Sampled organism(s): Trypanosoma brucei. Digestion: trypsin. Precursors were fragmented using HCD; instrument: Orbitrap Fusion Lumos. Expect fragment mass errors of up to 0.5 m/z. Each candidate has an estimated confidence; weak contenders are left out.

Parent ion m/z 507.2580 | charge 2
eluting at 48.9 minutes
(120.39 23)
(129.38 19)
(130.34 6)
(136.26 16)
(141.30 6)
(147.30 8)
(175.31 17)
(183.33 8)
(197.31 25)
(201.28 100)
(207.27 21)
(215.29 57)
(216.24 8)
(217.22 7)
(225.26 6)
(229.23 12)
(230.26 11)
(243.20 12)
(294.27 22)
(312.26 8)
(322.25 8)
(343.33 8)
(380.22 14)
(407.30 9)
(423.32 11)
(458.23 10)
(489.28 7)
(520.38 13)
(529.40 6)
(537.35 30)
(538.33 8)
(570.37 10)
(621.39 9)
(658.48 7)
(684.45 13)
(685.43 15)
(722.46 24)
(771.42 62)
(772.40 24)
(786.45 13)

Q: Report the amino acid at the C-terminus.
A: R (arginine).

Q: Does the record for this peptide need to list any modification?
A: No, there is none to report.

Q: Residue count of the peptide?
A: It contains 8 residues.

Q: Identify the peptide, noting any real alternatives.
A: EISFNTFR (confidence 99%)

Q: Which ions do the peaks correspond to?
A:
  175.31 y1+
  215.29 a2+
  225.26 b2-H2O+
  243.20 b2+
  312.26 b3-H2O+
  322.25 y2+
  423.32 y3+
  537.35 y4+
  538.33 y4+ isotope
  684.45 y5+
  771.42 y6+
  772.40 y6+ isotope

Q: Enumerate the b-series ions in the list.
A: b2.

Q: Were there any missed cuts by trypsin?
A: It has none.